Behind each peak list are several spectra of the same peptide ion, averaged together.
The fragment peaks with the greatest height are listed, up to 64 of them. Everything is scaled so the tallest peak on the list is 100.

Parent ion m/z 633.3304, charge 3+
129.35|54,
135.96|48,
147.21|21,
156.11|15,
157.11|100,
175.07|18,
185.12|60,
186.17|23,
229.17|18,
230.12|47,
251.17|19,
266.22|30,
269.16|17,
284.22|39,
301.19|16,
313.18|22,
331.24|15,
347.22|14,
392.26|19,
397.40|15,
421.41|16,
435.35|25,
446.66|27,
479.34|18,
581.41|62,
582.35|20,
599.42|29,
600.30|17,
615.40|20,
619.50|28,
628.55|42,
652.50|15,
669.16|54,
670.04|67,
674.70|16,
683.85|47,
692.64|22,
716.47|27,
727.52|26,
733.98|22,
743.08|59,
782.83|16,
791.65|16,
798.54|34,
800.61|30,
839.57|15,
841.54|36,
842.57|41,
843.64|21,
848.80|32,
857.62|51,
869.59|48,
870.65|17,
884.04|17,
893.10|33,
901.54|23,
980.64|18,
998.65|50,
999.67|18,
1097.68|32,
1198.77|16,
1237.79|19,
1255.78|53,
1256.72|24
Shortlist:
#1 LANDTQGTVEAAKW(ox)LHK (99%)
PTMs: oxidation on W14; Formula: C83H132N24O27; Matched intensity: 57%; Bonds covered: 16 of 16; Order not shown by the fragments: none
Peaks accounted for: y1 = 147.21, y2 = 284.22, y3 = 397.40, y4 = 599.42, y5 = 727.52, y6 = 798.54, y7 = 869.59, y7++ = 435.35, y8 = 998.65, y9 = 1097.68, y10 = 1198.77, y11 = 1255.78, y11++ = 628.55, y12++ = 692.64, y13++ = 743.08, y14++ = 800.61, y15++ = 857.62, y16++ = 893.10, b2 = 185.12, y2-H2O = 266.22, y4-H2O = 581.41, y8-H2O = 980.64, y11-H2O = 1237.79, y11-H2O++ = 619.50, y13-H2O++ = 733.98, y14-H2O++ = 791.65, y16-H2O++ = 884.04, b8-H2O++ = 392.26, a2 = 157.11, a6 = 615.40, y7 M+1 = 870.65, y8 M+1 = 999.67, y11 M+1 = 1256.72

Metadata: Sample source (organism): Zea mays. How were the ions fragmented? By HCD. Fragments were measured at unit resolution, so match them within 0.5 m/z.